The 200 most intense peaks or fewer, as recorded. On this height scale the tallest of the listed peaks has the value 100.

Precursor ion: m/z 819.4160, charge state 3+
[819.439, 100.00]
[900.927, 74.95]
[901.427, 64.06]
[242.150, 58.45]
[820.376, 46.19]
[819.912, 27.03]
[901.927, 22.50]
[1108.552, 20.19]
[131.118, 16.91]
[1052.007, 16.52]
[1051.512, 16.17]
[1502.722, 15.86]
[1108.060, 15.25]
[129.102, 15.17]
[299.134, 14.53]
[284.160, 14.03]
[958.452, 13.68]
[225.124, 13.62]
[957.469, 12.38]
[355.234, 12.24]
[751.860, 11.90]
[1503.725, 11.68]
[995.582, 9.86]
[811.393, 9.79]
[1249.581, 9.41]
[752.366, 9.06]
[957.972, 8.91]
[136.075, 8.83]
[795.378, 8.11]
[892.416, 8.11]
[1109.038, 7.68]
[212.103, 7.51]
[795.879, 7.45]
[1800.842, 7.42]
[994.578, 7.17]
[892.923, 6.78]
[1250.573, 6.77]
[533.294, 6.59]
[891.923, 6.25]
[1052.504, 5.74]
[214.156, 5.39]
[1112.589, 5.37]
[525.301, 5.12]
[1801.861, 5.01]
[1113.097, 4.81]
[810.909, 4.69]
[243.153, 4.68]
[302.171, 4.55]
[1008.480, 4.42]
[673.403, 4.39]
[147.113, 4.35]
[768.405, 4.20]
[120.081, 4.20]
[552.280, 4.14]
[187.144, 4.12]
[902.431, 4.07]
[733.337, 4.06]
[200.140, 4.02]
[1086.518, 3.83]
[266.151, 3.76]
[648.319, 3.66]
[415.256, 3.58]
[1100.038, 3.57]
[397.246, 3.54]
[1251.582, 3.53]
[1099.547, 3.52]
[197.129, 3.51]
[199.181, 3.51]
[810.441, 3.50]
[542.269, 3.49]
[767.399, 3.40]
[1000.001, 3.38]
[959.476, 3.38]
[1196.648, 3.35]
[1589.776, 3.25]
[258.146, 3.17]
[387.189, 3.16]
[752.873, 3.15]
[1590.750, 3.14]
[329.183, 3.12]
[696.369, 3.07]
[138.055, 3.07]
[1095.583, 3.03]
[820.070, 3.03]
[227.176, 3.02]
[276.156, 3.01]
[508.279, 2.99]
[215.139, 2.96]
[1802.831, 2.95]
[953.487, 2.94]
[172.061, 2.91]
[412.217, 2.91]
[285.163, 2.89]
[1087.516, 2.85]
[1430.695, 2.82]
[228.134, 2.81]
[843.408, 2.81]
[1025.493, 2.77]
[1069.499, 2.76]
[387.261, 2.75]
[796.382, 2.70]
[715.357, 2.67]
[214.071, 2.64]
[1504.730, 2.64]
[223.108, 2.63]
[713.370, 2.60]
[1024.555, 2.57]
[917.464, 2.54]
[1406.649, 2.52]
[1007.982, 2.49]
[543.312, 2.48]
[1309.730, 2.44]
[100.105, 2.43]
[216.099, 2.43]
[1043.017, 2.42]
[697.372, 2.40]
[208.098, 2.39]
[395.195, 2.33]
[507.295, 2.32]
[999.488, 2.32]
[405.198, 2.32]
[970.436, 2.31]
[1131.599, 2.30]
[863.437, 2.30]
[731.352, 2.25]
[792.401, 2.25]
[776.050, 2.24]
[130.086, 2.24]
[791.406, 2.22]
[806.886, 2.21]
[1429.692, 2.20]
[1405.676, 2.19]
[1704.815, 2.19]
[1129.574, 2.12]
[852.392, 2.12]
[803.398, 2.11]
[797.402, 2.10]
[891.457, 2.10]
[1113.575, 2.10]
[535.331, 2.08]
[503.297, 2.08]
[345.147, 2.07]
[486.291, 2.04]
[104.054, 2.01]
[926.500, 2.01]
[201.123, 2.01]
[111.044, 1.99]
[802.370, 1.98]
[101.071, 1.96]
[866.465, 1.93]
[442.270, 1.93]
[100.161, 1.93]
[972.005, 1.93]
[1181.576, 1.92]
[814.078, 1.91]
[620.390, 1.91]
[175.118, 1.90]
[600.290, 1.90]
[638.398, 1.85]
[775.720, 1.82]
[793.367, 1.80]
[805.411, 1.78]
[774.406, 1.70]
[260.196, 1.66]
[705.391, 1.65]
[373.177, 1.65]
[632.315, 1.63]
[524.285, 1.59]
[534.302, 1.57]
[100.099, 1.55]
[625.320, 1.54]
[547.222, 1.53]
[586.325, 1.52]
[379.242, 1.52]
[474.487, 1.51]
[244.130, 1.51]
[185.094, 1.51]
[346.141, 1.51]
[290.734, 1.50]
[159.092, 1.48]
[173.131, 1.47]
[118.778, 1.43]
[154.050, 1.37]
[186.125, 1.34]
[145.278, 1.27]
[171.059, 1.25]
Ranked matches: {"LQLSTLPNSPGVYQFYDKEEK": "very high, 99%"}
Elemental formula: C112H170N26O36; Calculated monoisotopic mass: 2455.2271 Da; Precursor error: -0.4 ppm; Share of listed intensity explained: 57%; Bond coverage: 18 of 20; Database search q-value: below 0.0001; From protein: UvrABC system protein C (uvrC, F0REU9); Measured neutral mass: 2455.226 Da
Ion assignments: 101.071 Imm-Q, 120.081 Imm-F, 129.102 y1-H2O, 130.086 y1-NH3, 136.075 Imm-Y, 147.113 y1, 185.094 internal-SP, 187.144 internal-TL-CO, 197.129 internal-TL-H2O, 201.123 internal-LS, 212.103 internal-PN, 214.156 a2, 215.139 internal-TL, 225.124 b2-NH3, 242.150 b2, 243.153 b2 13C, 244.130 internal-DK, 258.146 y2-H2O, 276.156 y2, 284.160 internal-LST-H2O, 285.163 internal-LST-H2O 13C, 299.134 internal-PNS, 302.171 internal-LST, 329.183 internal-QLS, 355.234 b3, 387.189 y3-H2O, 405.198 y3, 412.217 internal-LPNS, 415.256 internal-LSTL, 442.270 b4, 525.301 b5-H2O, 533.294 y4, 534.302 y4 13C, 543.312 b5, 552.280 internal-PNSPGV, 638.398 b6-H2O, 648.319 y5, 751.860 y12 2+, 752.366 y12 2+ 13C, 752.873 y12 2+ 13C2, 793.367 y6-H2O, 795.378 y13 2+, 795.879 y13 2+ 13C, 796.382 y13 2+ 13C2, 811.393 y6, 843.408 y14-H2O 2+, 852.392 y14 2+, 891.923 y15-H2O 2+, 892.416 y15-NH3 2+, 892.923 y15-NH3 2+ 13C, 900.927 y15 2+, 901.427 y15 2+ 13C, 901.927 y15 2+ 13C2, 902.431 y15 2+ 13C3, 957.469 y16 2+, 957.972 y16 2+ 13C, 958.452 y7, 999.488 y17-NH3 2+, 1007.982 y17 2+, 1008.480 y17 2+ 13C, 1051.512 y18 2+, 1052.007 y18 2+ 13C, 1052.504 y18 2+ 13C2, 1069.499 y8-NH3, 1086.518 y8, 1087.516 y8 13C, 1099.547 y19-NH3 2+, 1108.060 y19 2+, 1249.581 y9, 1405.676 y11, 1502.722 y12, 1503.725 y12 13C, 1504.730 y12 13C2, 1589.776 y13, 1800.842 y15

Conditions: The study covers Cellulophaga lytica and Pseudosulfitobacter pseudonitzschiae. The sample: material: cells from agar colonies; medium: RMAR agar (1.2% agar). Protease used: trypsin. For these measurements the instrument was Orbitrap Exploris 480 and fragmentation was done by HCD.